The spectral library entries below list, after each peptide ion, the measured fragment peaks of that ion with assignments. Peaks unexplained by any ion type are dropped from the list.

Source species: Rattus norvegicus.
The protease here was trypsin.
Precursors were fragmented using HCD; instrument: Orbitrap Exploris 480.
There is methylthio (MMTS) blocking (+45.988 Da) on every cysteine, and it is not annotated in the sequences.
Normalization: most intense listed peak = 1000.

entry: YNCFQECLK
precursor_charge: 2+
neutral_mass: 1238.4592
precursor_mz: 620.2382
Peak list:
120.081   158 imm(F)
129.102   107 y1-H2O
130.086   71 y1-NH3
136.076   1000 imm(Y)
147.113   143 y1
250.118   60 a2
261.086   123 b2-NH3
278.113   225 b2
409.194   79 y3
538.237   88 y4
649.271   79 y5-NH3
666.295   210 y5
813.362   146 y6
962.359   341 y7
1059.377   69 y8-NH3
1076.403   165 y8
END
Conf.: confident, 99%

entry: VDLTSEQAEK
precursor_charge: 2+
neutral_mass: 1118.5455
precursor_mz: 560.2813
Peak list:
129.102   443 y1-H2O
147.113   278 y1
187.108   371 a2
215.103   566 b2
691.325   817 y6
792.373   1000 y7
905.456   650 y8
1020.485   645 y9
END
Conf.: confident, 99%

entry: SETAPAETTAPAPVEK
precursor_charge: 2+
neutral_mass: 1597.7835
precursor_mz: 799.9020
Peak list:
129.102   36 y1-H2O
141.103   57 internal AP-CO
147.112   43 y1
169.097   114 internal AP
173.091   38 internal TA
189.087   86 a2
217.082   271 b2
276.156   51 y2
298.141   116 internal PAE
300.119   399 b3-H2O
318.129   289 b3
371.156   337 b4-H2O
389.166   90 b4
399.185   61 internal ETAP
472.277   208 y4
571.272   74 internal PAETTA
596.815   86 y12-H2O++
605.819   508 y12++
640.367   455 y6
711.402   167 y7
812.449   157 y8
913.497   257 y9
1042.543   162 y10
1113.578   124 y11
1192.616   42 y12-H2O
1210.632   1000 y12
1281.664   68 y13
1382.705   38 y14
END
Conf.: confident, 99%

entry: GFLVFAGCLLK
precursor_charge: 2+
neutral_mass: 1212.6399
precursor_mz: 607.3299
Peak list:
120.081   269 imm(F)
129.103   53 y1-H2O
130.086   34 y1-NH3
147.112   72 y1
177.102   413 a2
185.165   204 internal LV-CO
205.097   591 b2
213.160   83 internal LV
260.197   80 y2
278.063   28 internal AGC
318.181   659 b3
320.110   61 internal GCL
373.283   38 y3
389.254   34 a4
391.147   72 internal AGCL
417.251   44 b4
425.132   32 internal FAGC
522.283   38 y4
579.299   185 y5
598.324   29 precursor-H2O++
650.337   283 y6
797.404   1000 y7
896.473   502 y8
1009.557   148 y9
END
Conf.: confident, 99%

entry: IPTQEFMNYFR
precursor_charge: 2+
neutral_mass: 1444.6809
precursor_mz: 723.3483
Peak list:
120.081   889 imm(F)
136.076   522 imm(Y)
175.119   489 y1
183.149   383 a2
211.144   293 b2
599.293   236 y4
666.805   1000 y10++
730.336   267 y5
877.403   533 y6
1006.449   669 y7
1134.509   451 y8
1235.555   781 y9
1332.618   255 y10
END
Conf.: confident, 99%

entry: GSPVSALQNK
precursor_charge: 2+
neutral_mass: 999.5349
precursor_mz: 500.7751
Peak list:
117.066   92 a2
129.102   273 y1-H2O
130.086   158 y1-NH3
145.061   106 b2
147.113   304 y1
169.133   713 internal PV-CO
197.128   313 internal PV
224.103   121 b3-H2O
261.156   117 y2
372.185   66 y3-NH3
389.210   72 y3
428.748   680 y8++
573.337   116 y5
660.367   1000 y6
759.435   287 y7
856.487   155 y8
END
Conf.: confident, 99%